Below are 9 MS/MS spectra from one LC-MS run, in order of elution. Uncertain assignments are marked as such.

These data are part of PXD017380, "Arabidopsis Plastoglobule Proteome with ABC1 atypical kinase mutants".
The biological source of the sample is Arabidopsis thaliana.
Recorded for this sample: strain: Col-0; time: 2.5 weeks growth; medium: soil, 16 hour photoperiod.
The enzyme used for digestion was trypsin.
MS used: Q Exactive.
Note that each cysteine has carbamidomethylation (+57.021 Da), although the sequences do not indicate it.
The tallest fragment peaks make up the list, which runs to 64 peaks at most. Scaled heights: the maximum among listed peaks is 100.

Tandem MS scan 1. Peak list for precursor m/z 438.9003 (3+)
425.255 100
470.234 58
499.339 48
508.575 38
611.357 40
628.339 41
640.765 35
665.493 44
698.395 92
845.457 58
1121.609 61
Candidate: PSSPTFSSVIHR, 0.85
Annotation: y3 425.255 | b5 470.234 | y5 611.357 | y6 698.395 | y7 845.457

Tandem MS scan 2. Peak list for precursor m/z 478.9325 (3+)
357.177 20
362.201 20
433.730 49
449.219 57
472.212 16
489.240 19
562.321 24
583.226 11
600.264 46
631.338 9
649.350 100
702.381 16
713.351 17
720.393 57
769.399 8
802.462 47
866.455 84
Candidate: AIGDVIPGPM[Oxidation]LAHK, 0.50
Annotation: b4 357.177 | y8++ 433.730 | y7 769.399 | y8-CH4SO 802.462 | y8 866.455

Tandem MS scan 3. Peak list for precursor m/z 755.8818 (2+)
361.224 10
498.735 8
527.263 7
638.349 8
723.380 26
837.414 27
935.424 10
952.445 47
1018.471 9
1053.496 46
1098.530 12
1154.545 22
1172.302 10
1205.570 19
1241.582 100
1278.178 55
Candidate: GIVSTTN[Deamidated]NGGFTSVR, 0.85; alternatively GIVSTTNN[Deamidated]GGFTSVR, 0.15
The site of the modification is ambiguous.
Annotation (best match): y3 361.224 | y7 723.380 | y8 837.414 | y9-NH3 935.424 | y9 952.445 | y10 1053.496 | y11 1154.545 | y12 1241.582

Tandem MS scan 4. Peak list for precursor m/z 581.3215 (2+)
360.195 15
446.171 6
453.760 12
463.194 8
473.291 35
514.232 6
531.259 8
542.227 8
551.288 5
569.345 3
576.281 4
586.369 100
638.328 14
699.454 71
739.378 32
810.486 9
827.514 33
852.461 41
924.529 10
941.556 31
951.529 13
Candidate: GYNQILLNAR, 0.90
Annotation: b4-NH3 446.171 | b4 463.194 | y4 473.291 | y5-NH3 569.345 | b5 576.281 | y5 586.369 | y6 699.454 | y7-NH3 810.486 | y7 827.514 | y8-NH3 924.529 | y8 941.556

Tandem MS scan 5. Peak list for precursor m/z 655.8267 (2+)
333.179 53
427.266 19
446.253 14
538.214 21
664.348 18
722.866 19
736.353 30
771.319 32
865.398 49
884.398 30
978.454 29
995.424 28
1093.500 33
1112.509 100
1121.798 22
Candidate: VVVELGDEIDAK with an aluminium ion in place of three protons (+23.958 Da); the site is not settled, 0.90
Annotation: y3 333.179 | y4 446.253 | b7 736.353 | y7 771.319 | b8 865.398 | y8 884.398 | b9 978.454 | y9-H2O 995.424 | b10 1093.500 | y10 1112.509

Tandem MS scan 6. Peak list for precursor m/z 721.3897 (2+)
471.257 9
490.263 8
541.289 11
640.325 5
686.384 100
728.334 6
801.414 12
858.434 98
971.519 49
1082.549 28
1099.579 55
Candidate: ASAIQIGDPVSIDR, 0.90
Annotation: b5 471.257 | y4 490.263 | y10-H2O++ 541.289 | y6 686.384 | y7 801.414 | y8 858.434 | y9 971.519 | y10-NH3 1082.549 | y10 1099.579

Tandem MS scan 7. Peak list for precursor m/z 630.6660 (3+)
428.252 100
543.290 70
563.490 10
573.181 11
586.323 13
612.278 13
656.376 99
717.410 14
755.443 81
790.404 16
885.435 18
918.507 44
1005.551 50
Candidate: TAAVTAAGGNASYVLDGVPR, 0.90
Annotation: y5 543.290 | b7 586.323 | y6 656.376 | y7 755.443 | b11 885.435 | y8 918.507 | y9 1005.551

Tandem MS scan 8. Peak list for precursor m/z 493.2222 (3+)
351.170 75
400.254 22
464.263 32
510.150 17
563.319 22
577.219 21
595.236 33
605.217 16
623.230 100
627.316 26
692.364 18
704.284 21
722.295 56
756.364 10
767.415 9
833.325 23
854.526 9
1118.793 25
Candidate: GDSPELVEYIGM[Oxidation]K, carrying an aluminium ion in place of three protons (+23.958 Da) at an undetermined site, 0.40
Annotation: y3 351.170 | y4-CH4SO 400.254 | b5 510.150 | y5-CH4SO 563.319 | a6 595.236 | b6-H2O 605.217 | b6 623.230 | y5 627.316 | y6-CH4SO 692.364 | b7-H2O 704.284 | b7 722.295 | y6 756.364 | b8-H2O 833.325

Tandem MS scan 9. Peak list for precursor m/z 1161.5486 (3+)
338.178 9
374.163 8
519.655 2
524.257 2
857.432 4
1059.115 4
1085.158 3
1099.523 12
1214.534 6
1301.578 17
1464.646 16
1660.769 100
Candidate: ATTLNYVENRTSVPFEPVYSDGNASFVADYR, 0.60
Annotation: y2 338.178 | y4 524.257 | y7 857.432 | y10 1099.523 | y11 1214.534 | y12 1301.578 | y13 1464.646 | y15 1660.769